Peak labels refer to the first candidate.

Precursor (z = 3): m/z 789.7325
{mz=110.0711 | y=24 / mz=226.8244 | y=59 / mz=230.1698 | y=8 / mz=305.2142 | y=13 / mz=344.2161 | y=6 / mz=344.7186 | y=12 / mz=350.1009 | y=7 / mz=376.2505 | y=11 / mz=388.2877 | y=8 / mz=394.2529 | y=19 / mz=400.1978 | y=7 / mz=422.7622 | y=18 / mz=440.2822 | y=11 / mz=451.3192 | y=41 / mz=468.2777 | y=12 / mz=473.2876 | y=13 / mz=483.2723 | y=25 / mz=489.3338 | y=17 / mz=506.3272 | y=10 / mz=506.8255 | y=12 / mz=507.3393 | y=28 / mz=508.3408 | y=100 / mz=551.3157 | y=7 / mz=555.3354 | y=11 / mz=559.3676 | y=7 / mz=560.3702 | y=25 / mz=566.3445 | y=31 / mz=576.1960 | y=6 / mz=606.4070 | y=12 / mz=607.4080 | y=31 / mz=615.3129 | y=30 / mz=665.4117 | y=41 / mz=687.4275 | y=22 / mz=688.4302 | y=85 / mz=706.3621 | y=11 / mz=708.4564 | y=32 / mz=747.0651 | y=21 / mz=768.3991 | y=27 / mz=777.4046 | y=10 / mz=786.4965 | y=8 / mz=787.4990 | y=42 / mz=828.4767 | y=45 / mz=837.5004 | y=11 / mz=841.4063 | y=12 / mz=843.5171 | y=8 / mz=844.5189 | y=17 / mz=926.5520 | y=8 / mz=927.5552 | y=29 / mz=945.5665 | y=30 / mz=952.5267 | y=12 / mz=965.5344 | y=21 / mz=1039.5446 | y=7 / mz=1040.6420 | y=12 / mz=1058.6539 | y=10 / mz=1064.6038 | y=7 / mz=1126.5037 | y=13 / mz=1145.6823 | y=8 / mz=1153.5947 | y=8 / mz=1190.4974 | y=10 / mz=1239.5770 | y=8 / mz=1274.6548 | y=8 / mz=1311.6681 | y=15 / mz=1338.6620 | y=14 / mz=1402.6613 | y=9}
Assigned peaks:
451.3192 → y1+ +K[TMTpro]
566.3445 → y2+ +D
665.4117 → y3+ +V
828.4767 → y4+ +Y
965.5344 → y5+ +H
483.2723 → y5++
1064.6038 → y6+ +V
468.2777 → b1+ +[TMTpro]-Y
615.3129 → b2+ +M[Oxidation]
841.4063 → b4+ +PE
1190.4974 → b7+ +SM[Oxidation]D
1402.6613 → b9+ +IV
551.3157 → b2-CH4SO+
777.4046 → b4-CH4SO+
1126.5037 → b7-CH4SO+
1338.6620 → b9-CH4SO+
440.2822 → a1+
768.3991 → parent-CH4SO+++
350.1009 → int(SM[Oxidation]D)
400.1978 → int(VHY)
576.1960 → int(PESM[Oxidation]D)
110.0711 → immonium H
305.2142 → intact tag
Suggested sequence: [TMTpro]-YM[Oxidation]PESM[Oxidation]DIVHYVDK[TMTpro], probability 99%
Modifications: a TMTpro tag on the N-terminus, oxidation on M2, oxidation on M6 and a TMTpro tag on K14
Bonds covered: 10 of 13
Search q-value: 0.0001
Stretches of unproven order: P3-E4, S5-D7
Probable second peptide in the scan: [TMTpro]-AIAQVGTISANSDETVGK[TMTpro], charge 3, m/z 790.44; its peaks: b2+ 489.3338, y2+ 508.3408, b3+ 560.3702, y3+ 607.4080, b4+ 688.4302, y4+ 708.4564, b5+ 787.4990, y5+ 837.5004, b6+ 844.5189, b7+ 945.5665, y6+ 952.5267, b8+ 1058.6539, b9+ 1145.6823, y8+ 1153.5947, y10+ 1311.6681

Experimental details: For digestion, trypsin was used. MS instrument: Orbitrap Fusion Lumos.